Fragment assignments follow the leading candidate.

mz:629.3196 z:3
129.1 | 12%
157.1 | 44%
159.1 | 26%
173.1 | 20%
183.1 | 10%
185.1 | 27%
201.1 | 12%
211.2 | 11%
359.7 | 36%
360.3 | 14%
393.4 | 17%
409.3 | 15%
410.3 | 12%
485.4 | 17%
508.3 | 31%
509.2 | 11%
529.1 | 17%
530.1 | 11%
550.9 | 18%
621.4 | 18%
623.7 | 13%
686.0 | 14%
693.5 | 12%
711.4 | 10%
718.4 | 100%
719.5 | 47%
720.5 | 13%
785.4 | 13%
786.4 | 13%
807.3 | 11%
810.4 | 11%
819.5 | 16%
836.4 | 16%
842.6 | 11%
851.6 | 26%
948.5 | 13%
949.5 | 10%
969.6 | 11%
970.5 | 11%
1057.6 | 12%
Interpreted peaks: y3 +FSR (409.3), y4 +V (508.3), y5 +L (621.4), y6 +P (718.4), y6^2+ (359.7), y7 +T (819.5), y8 +E (948.5), y14^2+ (851.6), b2 +SP (185.1), b6 (711.4), b7 +V (810.4), y14-H2O^2+ (842.6), a2 or y1-H2O (157.1), y4 M+1 (509.2), y6 M+1 (719.5), y8 M+1 (949.5)
Candidate sequences:
#1 SPPEHYVQETPLVFSR 99%
Precursor mass error: -0.0 ppm
Bonds covered: 9 of 15
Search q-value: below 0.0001
Protein: Adenomatous polyposis coli protein (Apc, Q61315)
Organism: Mus musculus
Neutral mass: 1884.937 Da

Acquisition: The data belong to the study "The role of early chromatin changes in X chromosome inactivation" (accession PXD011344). Species: Mus musculus. Conditions of this sample: strain: TX1072 female embryonic stem cell line or derived clone; material: embryonic stem cell nuclear extract; extract: anti-FLAG immunoprecipitation, on-bead digest. Enzymatic digestion was performed using trypsin. The measurements used Orbitrap Fusion as the mass spectrometer and HCD for fragmentation. Low-resolution MS/MS; allow 0.5 m/z on fragment masses.